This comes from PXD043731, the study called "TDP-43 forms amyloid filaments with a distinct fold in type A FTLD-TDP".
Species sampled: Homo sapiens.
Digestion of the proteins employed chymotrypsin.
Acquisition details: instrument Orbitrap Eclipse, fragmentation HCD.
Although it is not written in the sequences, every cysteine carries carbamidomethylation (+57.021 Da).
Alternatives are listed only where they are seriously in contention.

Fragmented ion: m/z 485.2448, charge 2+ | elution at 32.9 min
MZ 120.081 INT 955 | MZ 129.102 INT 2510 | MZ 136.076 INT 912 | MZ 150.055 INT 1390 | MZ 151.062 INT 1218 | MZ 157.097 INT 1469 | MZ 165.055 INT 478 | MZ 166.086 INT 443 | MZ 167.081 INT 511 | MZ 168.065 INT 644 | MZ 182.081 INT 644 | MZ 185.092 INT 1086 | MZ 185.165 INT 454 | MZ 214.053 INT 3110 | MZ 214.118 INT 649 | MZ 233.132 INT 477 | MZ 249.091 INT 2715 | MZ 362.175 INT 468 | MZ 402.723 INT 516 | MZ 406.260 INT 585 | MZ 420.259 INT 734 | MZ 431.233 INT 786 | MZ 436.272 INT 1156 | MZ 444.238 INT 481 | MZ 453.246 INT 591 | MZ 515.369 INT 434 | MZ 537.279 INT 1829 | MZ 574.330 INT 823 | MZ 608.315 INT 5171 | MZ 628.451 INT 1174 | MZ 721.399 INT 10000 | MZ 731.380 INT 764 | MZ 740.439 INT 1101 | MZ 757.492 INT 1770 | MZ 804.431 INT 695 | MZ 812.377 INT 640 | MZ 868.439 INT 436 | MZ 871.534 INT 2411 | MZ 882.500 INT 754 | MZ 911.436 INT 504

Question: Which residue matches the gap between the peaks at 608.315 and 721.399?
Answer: That is a gap of 113.084, so it matches leucine or isoleucine (L/I) (residue mass 113.084).

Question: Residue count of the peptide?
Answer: The peptide has 8 residues.

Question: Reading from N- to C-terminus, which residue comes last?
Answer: Phenylalanine [F].

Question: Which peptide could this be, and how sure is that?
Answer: TM[Oxidation]LATRNF 99%

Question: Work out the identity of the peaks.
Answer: 721.399 = y6; 608.315 = y5; 249.091 = b2; 537.279 = y4; 185.092 = b2-CH4SO; 120.081 = immonium F; 453.246 = prec-CH4SO++; 362.175 = b3; 166.086 = y1; 868.439 = y7

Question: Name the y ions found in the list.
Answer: y1, y4, y5, y6 and y7.

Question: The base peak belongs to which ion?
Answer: m/z: 721.399 | Ion: y6 | Description: the last 6 residues (LATRNF), charge 1+

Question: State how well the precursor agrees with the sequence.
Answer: Error +0.1 ppm vs. calculated m/z 485.2448.